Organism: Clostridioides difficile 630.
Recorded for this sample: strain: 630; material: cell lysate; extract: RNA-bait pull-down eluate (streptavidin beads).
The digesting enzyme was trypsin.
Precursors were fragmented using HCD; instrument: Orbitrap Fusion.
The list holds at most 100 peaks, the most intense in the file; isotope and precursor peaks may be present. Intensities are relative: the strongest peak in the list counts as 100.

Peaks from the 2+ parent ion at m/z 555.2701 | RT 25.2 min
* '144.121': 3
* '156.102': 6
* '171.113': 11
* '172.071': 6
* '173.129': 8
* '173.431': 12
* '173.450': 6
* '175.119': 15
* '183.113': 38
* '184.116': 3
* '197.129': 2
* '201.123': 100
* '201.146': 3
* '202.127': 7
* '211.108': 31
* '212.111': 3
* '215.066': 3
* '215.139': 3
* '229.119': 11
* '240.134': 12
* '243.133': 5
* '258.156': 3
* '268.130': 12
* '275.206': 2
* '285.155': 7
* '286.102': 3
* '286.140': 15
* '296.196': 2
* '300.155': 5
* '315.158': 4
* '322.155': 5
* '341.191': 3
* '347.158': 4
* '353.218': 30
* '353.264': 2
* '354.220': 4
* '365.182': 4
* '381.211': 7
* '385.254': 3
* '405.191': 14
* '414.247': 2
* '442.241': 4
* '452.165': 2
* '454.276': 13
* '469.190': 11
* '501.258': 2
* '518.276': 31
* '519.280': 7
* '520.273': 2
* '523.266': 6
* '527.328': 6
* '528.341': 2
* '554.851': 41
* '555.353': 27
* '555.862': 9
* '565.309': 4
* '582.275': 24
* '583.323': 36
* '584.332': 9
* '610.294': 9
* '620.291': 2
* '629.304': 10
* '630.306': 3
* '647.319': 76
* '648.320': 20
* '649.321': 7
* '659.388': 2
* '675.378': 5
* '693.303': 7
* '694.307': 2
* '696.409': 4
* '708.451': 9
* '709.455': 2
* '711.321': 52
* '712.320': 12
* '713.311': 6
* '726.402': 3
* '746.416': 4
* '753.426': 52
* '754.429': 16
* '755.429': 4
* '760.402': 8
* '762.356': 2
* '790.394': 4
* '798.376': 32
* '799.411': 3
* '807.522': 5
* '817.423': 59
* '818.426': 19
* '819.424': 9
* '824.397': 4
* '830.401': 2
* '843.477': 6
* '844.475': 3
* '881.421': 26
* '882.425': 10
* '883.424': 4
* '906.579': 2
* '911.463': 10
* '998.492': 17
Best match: EVGIELM[Oxidation]M[Oxidation]R (confidence 0.99)
Mods: oxidation on M7 and oxidation on M8; Chemical formula: C45H80N12O16S2; Calculated mass: 1108.5257 Da; Precursor error: -0.0 ppm; Cleavages seen: 7 of 8; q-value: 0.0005; Organism: Clostridioides difficile; Measured neutral mass: 1108.526 Da; Stretches of unproven order: E1-V2
Annotation: 175.119 [y1], 322.155 [y2], 469.190 [y3], 582.275 [y4], 711.321 [y5], 824.397 [y6], 881.421 [y7], 229.119 [b2], 286.140 [b3], 258.156 [y2-64], 405.191 [y3-64], 452.165 [y3-17], 518.276 [y4-64], 647.319 [y5-64], 693.303 [y5-18], 347.158 [y5-18^2], 760.402 [y6-64], 817.423 [y7-64], 211.108 [b2-18], 268.130 [b3-18], 381.211 [b4-18], 201.123 [a2], 300.155 [internal GIE], 202.127 [a2 M+1], 212.111 [b2-18 M+1], 519.280 [y4-64 M+1], 648.320 [y5-64 M+1], 649.321 [y5-64 M+2], 694.307 [y5-18 M+1], 712.320 [y5 M+1], 818.426 [y7-64 M+1], 819.424 [y7-64 M+2], 882.425 [y7 M+1], 883.424 [y7 M+2]